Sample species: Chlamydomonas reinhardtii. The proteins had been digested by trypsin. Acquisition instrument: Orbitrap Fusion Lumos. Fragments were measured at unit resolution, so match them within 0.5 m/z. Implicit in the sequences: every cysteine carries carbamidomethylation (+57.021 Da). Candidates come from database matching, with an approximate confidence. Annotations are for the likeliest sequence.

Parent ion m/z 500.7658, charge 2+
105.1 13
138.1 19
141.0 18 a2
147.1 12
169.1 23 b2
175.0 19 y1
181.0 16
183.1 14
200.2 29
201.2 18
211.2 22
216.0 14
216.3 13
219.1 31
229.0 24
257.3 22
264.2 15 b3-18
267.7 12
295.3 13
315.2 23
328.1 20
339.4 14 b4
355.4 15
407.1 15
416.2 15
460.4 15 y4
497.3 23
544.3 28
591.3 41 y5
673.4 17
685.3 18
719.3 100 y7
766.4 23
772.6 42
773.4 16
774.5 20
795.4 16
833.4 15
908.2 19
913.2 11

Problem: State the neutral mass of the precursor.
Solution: With 1.00728 as the proton mass, (m/z − 1.00728) × 2 = 999.517 Da.

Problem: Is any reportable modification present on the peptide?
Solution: No.

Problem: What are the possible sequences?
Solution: APLGAMPTSR (confident)

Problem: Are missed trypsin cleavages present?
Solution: Missed sites: 0.

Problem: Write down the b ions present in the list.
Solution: b2 and b4.

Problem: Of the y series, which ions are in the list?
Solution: y1, y4, y5 and y7.

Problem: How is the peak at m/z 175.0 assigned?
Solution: m/z 175.0 corresponds to y1, i.e. the last residue (R), charge 1+.